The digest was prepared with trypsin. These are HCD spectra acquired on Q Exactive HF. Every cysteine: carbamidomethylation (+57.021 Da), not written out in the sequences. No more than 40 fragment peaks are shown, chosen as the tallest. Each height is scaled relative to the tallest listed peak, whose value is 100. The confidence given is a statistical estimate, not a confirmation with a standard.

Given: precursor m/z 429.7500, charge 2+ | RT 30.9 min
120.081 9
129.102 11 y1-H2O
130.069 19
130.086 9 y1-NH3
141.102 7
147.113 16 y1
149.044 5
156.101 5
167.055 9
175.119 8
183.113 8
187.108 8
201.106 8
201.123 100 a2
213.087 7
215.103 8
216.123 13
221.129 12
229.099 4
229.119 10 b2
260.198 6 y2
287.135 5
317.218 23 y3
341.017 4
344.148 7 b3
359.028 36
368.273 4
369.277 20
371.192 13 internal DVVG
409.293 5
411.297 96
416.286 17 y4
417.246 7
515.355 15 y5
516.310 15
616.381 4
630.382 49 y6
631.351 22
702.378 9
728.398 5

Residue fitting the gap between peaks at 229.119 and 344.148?
The spacing of 115.029 matches aspartate (D), whose residue mass is 115.027.

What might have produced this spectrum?
* DLDVVGLK 99%

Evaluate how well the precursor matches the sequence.
The theoretical value, m/z 429.7502, yields a relative error of -0.4 ppm.

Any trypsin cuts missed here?
None present.

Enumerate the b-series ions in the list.
b2 and b3.